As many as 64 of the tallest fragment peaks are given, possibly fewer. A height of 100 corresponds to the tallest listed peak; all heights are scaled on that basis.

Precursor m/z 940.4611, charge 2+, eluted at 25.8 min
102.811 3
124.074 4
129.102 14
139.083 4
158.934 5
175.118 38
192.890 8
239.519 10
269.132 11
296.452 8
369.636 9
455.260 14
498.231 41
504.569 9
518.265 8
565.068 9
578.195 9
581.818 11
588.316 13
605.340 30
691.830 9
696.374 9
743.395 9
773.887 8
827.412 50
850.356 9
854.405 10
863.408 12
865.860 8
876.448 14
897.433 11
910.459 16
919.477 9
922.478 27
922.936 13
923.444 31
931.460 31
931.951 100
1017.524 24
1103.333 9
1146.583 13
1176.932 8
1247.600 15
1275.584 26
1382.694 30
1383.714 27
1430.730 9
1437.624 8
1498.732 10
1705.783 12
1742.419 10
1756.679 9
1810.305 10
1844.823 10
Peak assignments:
175.118,y1
498.231,b4
588.316,y5-NH3
605.340,y5
827.412,y13^2+
863.408,b7
931.460,parent-H2O^2+
931.951,parent-NH3^2+
1017.524,y8
1275.584,b10
1382.694,y11
1705.783,b14
Peptide candidates:
1. PERDHVEFQHPSFVR (very likely, 90%)
Elemental formula: C84H122N26O24 | Calculated mass: 1878.9125 Da | Precursor mass error: -2.6 ppm | Share of listed intensity explained: 47% | Cleavages seen: 5 of 14 | Residues the ladder does not order: P1-E2, R3-D4, H5-E7, F8-H10, P11-V14

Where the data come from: MS/MS fragmentation: HCD. The sample consists of synthetic peptides.